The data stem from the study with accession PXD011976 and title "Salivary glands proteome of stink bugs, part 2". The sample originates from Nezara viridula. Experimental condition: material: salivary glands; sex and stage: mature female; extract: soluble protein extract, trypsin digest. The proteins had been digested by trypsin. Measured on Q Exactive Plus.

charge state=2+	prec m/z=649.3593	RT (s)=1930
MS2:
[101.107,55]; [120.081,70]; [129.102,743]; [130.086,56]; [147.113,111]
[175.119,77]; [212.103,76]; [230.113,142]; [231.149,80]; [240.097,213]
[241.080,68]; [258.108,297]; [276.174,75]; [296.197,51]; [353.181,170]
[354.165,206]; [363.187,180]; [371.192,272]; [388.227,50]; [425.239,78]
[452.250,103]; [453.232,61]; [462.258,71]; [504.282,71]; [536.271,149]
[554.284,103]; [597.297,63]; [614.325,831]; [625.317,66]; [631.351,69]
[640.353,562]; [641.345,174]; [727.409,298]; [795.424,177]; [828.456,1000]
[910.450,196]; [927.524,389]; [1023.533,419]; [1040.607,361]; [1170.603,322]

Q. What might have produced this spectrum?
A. QELVTLPENVR - high, 99%

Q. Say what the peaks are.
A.
828.456 → y7+
614.325 → y5+
640.353 → p-H2O++
927.524 → y8+
1040.607 → y9+
727.409 → y6+
258.108 → b2+
371.192 → b3+
240.097 → b2-H2O+
354.165 → b3-NH3+
353.181 → b3-H2O+
230.113 → a2+
452.250 → b4-H2O+
554.284 → b5-NH3+
175.119 → y1+
241.080 → b2-NH3+
597.297 → y5-NH3+
453.232 → b4-NH3+
388.227 → y3+

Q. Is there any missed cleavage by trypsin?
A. No missed sites.

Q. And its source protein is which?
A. Aromatic amino acid beta-eliminating lyase/threonine aldolase domain-containing protein (NEZAVI_LOCUS5168, A0A9P0EC93), residues 31 to 41.

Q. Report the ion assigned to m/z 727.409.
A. It is y6+ at m/z 727.409: the last 6 residues (LPENVR), charge 1+.

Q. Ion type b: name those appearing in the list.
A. b2 and b3.